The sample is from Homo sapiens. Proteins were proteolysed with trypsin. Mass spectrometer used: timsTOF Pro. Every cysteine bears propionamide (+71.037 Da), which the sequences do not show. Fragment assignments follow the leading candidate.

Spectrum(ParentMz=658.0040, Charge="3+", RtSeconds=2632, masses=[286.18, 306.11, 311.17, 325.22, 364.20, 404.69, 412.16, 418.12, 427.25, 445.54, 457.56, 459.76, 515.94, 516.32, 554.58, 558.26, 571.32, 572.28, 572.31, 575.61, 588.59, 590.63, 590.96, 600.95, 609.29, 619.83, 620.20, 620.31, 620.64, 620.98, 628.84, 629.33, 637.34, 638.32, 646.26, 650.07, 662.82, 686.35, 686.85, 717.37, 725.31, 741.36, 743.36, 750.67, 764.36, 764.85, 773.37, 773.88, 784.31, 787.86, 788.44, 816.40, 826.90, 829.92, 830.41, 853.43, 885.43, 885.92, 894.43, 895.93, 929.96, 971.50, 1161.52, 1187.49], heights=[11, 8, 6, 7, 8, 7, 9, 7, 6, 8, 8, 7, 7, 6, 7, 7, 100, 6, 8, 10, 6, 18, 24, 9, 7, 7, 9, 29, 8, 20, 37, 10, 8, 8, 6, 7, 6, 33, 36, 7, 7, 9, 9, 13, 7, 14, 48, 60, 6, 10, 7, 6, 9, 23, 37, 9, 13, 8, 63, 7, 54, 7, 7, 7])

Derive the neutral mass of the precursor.
1970.990 Da, which is the difference m/z − 1.00728 multiplied by 3.

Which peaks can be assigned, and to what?
y4	516.32
y9++	571.32
y10++	628.84
y11++	686.35
y12++	773.37
y13++	829.92
y14++	894.43
y15++	929.96
b4	427.25
y10-H2O++	619.83
y10-NH3++	620.31
y12-H2O++	764.36
y12-NH3++	764.85
y14-H2O++	885.43
y14-NH3++	885.92
b11-NH3++	662.82
a3	286.18
y11++ 13C	686.85
y12++ 13C	773.88
y13++ 13C	830.41

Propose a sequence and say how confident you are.
IAELCDDPKERDDILR, 0.99

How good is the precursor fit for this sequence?
Error in ppm: +8.6 (calculated m/z 657.9983).